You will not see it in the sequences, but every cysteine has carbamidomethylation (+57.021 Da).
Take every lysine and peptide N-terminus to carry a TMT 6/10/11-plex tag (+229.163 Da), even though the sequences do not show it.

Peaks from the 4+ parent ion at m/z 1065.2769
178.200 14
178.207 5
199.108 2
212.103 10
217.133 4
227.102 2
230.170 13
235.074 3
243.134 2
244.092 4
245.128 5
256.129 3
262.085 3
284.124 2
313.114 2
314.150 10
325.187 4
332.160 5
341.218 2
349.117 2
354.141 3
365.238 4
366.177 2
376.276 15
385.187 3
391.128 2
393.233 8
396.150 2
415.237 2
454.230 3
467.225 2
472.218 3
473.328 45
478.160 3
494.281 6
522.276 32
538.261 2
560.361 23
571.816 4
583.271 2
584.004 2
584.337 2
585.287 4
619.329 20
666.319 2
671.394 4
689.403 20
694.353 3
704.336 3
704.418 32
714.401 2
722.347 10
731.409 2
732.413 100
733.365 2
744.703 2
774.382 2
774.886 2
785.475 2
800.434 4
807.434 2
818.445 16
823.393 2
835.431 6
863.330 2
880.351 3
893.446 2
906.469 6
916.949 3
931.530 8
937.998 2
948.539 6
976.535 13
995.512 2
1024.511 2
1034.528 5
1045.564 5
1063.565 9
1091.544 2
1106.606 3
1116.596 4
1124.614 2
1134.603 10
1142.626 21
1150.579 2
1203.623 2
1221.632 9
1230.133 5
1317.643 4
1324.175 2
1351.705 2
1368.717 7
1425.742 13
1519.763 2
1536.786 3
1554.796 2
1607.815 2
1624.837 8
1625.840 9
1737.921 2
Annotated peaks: 376.276 (y1), 473.328 (y2), 560.361 (y3), 689.403 (y4), 818.445 (y5), 931.530 (y6), 1045.564 (y7), 1142.626 (y8), 571.816 (y8 2+), 1368.717 (y10), 1425.742 (y11), 1624.837 (y13), 1737.921 (y14), 937.998 (y15 2+), 995.512 (y16 2+), 1230.133 (y21 2+), 1324.175 (y23 2+), 393.233 (b1), 522.276 (b2), 619.329 (b3), 732.413 (b4), 976.535 (b6), 1063.565 (b7), 1134.603 (b8), 1221.632 (b9), 1317.643 (b22 2+), 671.394 (y4-H2O), 800.434 (y5-H2O), 1124.614 (y8-H2O), 1351.705 (y10-NH3), 1536.786 (y12-NH3), 1607.815 (y13-NH3), 714.401 (b4-H2O), 1116.596 (b8-H2O), 1203.623 (b9-H2O), 365.238 (a1), 494.281 (a2), 704.418 (a4), 948.539 (a6), 1106.606 (a8), 199.108 (internal TP), 212.103 (internal PN), 217.133 (internal PF-CO), 227.102 (internal EP), 235.074 (internal SM(+15.99)), 243.134 (internal LE), 244.092 (internal NE), 245.128 (internal PF), 256.129 (internal PTG), 262.085 (internal M(+15.99)N), 284.124 (internal GPE), 314.150 (internal PFS-H2O), 325.187 (internal PNL), 332.160 (internal PFS), 349.117 (internal SM(+15.99)N), 354.141 (internal TDH), 366.177 (internal DHI), 391.128 (internal M(+15.99)NE), 454.230 (internal EPNL), 467.225 (internal ITDH), 478.160 (internal SM(+15.99)NE), 583.271 (internal PNLEE), 585.287 (internal PTGITD), 230.170 (intact tag), 1625.840 (y13 13C)
Likeliest peptide: YEPIPFSASM(+15.99)NESTPTGITDHIAQGPEPNLEESPK 99%
Share of listed intensity explained: 84%
Bonds covered: 24 of 34
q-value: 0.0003
Taxon: Mus musculus
Measured neutral mass: 4257.078 Da

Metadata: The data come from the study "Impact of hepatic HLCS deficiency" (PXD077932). This sample is of Mus musculus origin. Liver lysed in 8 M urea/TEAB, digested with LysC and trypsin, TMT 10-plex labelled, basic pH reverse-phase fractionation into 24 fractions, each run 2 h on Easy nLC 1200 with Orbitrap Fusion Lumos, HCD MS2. Sample details: run type: fraction series; material: liver; genotype: Hlcs floxed; time: 24 h fasted; tmt mix: eGFP-injected control and iCre-injected Hlcs liver knockout; fraction: 15. The digesting enzyme was trypsin. Instrument and fragmentation method: Orbitrap Fusion Lumos, HCD.